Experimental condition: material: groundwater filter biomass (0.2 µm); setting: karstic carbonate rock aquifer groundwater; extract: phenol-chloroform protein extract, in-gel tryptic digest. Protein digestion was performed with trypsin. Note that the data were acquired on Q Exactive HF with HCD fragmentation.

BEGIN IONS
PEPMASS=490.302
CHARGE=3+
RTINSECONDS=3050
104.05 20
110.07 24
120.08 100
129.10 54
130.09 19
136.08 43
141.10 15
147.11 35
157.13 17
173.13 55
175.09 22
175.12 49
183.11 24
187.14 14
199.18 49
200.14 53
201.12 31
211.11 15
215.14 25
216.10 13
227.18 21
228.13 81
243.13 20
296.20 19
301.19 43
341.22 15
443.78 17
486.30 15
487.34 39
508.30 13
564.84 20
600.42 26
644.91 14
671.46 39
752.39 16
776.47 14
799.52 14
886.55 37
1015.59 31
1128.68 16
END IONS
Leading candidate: INILESQAIALKR
P(correct): 0.99
Modified residues: none; Molecular formula: C65H117N19O19; Monoisotopic mass: 1467.8773 Da; Bond coverage: 9 of 12; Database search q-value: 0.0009; Neutral mass: 1467.884 Da; Residues whose order the peaks leave open: I1-N2, A10-K12
Ions assigned:
175.12,y1
200.14,a2
211.11,b2-NH3
228.13,b2
341.22,b3
443.78,y8^2
487.34,y4
508.30,y9^2
564.84,y10^2
600.42,y5
671.46,y6
799.52,y7
886.55,y8
1015.59,y9
1128.68,y10